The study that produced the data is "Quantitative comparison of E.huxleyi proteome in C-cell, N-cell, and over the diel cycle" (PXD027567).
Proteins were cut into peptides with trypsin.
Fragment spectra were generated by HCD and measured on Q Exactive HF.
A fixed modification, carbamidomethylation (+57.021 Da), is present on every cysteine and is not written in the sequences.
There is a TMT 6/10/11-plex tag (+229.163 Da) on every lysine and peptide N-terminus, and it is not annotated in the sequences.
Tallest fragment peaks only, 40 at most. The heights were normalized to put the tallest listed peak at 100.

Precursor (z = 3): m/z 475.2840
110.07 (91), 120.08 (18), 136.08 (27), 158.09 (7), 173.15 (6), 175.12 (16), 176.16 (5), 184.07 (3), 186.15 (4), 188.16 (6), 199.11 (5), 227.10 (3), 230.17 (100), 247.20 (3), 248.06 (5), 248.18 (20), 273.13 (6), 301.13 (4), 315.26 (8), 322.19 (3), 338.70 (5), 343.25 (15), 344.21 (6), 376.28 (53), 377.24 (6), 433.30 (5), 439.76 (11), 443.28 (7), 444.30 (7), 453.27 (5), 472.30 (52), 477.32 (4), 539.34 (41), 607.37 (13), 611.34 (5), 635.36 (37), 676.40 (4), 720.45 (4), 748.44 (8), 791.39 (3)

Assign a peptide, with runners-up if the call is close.
* IEYIHYK - 0.98

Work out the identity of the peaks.
y1 +K: 376.28
y2 +Y: 539.34
y3 +H: 676.40
y3++: 338.70
b1 +I: 343.25
b2 +E: 472.30
b3 +Y: 635.36
b4 +I: 748.44
a1: 315.26
a2: 444.30
a3: 607.37
a4: 720.45
internal-HY-CO: 273.13
internal-HY: 301.13
Imm-H: 110.07
Imm-Y: 136.08
intact tag: 230.17

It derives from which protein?
non-specific serine/threonine protein kinase (EMIHUDRAFT_356218, R1DNC0), residues 119 to 125.

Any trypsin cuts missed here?
The peptide contains none.

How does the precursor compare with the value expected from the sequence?
Error +1.7 ppm vs. calculated m/z 475.2832.